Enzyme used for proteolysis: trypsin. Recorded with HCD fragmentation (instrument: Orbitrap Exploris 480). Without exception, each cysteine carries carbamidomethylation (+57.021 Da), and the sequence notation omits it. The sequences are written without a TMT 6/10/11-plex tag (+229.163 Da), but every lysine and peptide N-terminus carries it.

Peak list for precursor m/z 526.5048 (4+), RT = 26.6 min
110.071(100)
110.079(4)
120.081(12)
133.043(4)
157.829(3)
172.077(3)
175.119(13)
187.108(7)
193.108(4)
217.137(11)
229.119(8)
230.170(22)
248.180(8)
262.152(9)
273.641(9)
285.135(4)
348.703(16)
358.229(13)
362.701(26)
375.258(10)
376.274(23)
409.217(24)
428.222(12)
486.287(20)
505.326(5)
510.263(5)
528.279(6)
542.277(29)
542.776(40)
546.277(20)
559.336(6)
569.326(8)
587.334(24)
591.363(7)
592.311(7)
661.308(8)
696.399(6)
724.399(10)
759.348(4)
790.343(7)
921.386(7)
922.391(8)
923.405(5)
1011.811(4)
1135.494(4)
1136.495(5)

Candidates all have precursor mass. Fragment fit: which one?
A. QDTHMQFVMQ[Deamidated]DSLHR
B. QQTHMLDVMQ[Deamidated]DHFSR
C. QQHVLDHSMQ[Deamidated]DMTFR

The answer is B. Matched b and y fragment ions: 2 for A, 16 for B and 3 for C.

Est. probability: 0.99
Marked peaks:
  110.071 imm H
  542.277 b7 2+
  362.701 b4 2+
  587.334 b3
  409.217 y3
  230.170 intact tag
  486.287 b2
  546.277 y4
  358.229 b1
  175.119 y1
  120.081 imm F
  428.222 b5 2+
  724.399 b4
  273.641 y4 2+
  262.152 y2
  569.326 b3-H2O
  661.308 y5
  229.119 internal LD
  790.343 y6
  921.386 y7
  696.399 a4
  559.336 a3
  1136.495 y9 isotope
  285.135 internal HF
  1135.494 y9